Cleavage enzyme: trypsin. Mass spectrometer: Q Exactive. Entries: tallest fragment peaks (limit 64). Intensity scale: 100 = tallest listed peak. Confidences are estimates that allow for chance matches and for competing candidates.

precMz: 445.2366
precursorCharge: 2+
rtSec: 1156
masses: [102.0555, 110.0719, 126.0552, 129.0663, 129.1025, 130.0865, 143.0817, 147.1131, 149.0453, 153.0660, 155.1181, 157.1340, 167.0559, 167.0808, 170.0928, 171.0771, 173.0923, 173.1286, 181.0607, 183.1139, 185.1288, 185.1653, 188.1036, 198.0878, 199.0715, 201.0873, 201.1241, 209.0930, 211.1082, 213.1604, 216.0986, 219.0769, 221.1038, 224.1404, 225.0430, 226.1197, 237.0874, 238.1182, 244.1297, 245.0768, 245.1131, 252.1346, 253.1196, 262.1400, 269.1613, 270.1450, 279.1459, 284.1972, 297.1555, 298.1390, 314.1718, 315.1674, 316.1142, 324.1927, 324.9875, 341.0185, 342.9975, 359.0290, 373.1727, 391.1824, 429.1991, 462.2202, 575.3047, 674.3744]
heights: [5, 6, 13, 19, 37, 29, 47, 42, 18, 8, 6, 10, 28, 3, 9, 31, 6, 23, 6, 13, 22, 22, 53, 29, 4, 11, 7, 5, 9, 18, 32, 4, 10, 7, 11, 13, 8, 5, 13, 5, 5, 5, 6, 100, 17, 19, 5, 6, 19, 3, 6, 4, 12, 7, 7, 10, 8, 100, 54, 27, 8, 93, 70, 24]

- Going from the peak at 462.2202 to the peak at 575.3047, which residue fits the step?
  The residue matching the gap of 113.0845 is leucine or isoleucine (L/I), residue mass 113.0841.

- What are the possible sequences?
  NTVIAEDK
Est. probability: 99%

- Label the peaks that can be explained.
  147.1131: y1, 262.1400: y2, 391.1824: y3, 462.2202: y4, 575.3047: y5, 674.3744: y6, 216.0986: b2, 315.1674: b3, 129.1025: y1-H2O, 130.0865: y1-NH3, 244.1297: y2-H2O, 245.1131: y2-NH3, 373.1727: y3-H2O, 198.0878: b2-H2O, 199.0715: b2-NH3, 297.1555: b3-H2O, 298.1390: b3-NH3, 188.1036: a2, 157.1340: IA-CO internal, 173.0923: AE-CO internal, 173.1286: TV-CO internal, 183.1139: TV-H2O internal, 185.1288: IA internal, 185.1653: VI-CO internal, 201.0873: AE internal, 201.1241: TV internal, 213.1604: VI internal, 245.0768: ED internal, 284.1972: VIA internal, 314.1718: IAE internal, 316.1142: AED internal, 429.1991: IAED internal, 102.0555: imm. E